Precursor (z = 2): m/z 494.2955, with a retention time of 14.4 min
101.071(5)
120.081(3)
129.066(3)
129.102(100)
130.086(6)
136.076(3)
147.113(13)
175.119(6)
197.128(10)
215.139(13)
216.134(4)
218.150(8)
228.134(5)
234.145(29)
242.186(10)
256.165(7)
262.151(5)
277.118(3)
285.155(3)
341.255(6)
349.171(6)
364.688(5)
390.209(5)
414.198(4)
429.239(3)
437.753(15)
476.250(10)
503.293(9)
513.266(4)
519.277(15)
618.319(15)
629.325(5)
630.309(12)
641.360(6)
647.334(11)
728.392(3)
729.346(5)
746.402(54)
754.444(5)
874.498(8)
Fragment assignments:
147.113: y1
234.145: y2
349.171: y3
519.277: y5
647.334: y6
746.402: y7
874.498: y8
437.753: y8^2
242.186: b2
341.255: b3
754.444: b7
129.102: y1-H2O
130.086: y1-NH3
216.134: y2-H2O
629.325: y6-H2O
630.309: y6-NH3
728.392: y7-H2O
429.239: y8-NH3^2
228.134: int VQ
285.155: int VQG
414.198: int QGLN(deam)
101.071: imm. Q
Best match: IKVQGLN(deam)SK
Reliability: near certain
Lower-ranked matches: none
Formula: C43H78N12O14 | Calculated monoisotopic mass: 986.5760 Da | Explained intensity: 73% | Bonds covered: 7 of 8 | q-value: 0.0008 | Protein's organism: Homo sapiens | Neutral mass: 986.576 Da

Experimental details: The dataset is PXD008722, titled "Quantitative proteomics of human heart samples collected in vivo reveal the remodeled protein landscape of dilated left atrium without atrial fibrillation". The sample analysed here came from Homo sapiens. Experimental condition: material: right atrium biopsy; clinical group: mitral valve regurgitation; fraction: 10. The digest was prepared with trypsin. The instrument was Q Exactive, and the fragmentation method was HCD.